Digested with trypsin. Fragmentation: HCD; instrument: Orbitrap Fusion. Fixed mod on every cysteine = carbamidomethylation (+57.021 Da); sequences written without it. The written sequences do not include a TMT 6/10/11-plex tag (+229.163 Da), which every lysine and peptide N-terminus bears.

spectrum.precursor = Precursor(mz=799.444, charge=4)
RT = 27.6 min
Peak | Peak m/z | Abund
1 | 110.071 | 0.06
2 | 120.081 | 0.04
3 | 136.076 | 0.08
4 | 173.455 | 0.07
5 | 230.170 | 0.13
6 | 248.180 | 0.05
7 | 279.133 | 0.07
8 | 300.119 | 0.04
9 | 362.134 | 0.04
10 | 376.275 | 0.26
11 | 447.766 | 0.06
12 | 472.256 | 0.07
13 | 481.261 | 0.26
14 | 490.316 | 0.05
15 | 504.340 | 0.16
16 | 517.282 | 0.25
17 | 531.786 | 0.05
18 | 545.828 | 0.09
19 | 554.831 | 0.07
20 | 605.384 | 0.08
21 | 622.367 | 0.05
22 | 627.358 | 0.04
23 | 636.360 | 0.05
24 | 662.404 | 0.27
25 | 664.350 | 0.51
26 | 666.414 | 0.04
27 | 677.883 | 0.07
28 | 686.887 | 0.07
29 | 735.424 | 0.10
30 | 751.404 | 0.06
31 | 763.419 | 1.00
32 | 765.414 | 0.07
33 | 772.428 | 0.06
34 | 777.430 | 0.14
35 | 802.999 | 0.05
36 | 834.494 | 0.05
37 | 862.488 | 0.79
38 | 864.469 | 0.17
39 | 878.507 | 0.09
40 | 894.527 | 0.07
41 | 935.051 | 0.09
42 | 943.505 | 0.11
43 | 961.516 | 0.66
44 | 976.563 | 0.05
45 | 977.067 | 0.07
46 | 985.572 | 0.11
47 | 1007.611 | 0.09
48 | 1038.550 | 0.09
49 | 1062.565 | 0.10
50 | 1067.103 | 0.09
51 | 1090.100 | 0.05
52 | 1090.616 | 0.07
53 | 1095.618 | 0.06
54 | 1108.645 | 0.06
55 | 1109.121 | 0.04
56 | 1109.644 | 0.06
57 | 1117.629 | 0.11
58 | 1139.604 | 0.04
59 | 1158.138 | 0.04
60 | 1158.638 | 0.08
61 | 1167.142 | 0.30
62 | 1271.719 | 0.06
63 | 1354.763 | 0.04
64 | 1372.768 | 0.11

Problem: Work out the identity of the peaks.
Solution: 763.419 (b5) | 862.488 (b6) | 961.516 (y7) | 664.350 (b4) | 1167.142 (y18++) | 662.404 (y4) | 481.261 (y7++) | 376.275 (y1) | 517.282 (b3) | 864.469 (y6) | 504.340 (y2) | 777.430 (y5) | 230.170 (whole tag) | 1117.629 (b17++) | 985.572 (b15++) | 943.505 (y7-H2O) | 1062.565 (y8) | 735.424 (a5) | 878.507 (b13++) | 935.051 (b14++) | 1067.103 (b16++) | 605.384 (y3) | 1158.638 (y18-NH3++) | 136.076 (Imm-Y) | 977.067 (b15-NH3++) | 472.256 (y7-H2O++) | 834.494 (a6) | 636.360 (a4) | 976.563 (b15-H2O++) | 531.786 (y8++) | 1090.100 (y16++) | 1158.138 (y18-H2O++) | 666.414 (internal PGPGK) | 120.081 (Imm-F) | 1109.121 (b17-NH3++) | 300.119 (internal PSD)

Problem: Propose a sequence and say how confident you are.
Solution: ATDFVVPGPGKVEITYTPSDGTQK
How sure: very strong, 99%

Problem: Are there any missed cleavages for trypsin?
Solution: Cleavage did not occur after K11; the total is 1.

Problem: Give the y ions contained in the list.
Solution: y1, y2, y3, y4, y5, y6, y7, y8, y16 and y18.

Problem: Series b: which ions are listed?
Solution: b3, b4, b5, b6, b13, b14, b15, b16 and b17.

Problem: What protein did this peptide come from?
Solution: Isocitrate dehydrogenase [NADP] cytoplasmic (IDH1, O75874), residues 141 to 164.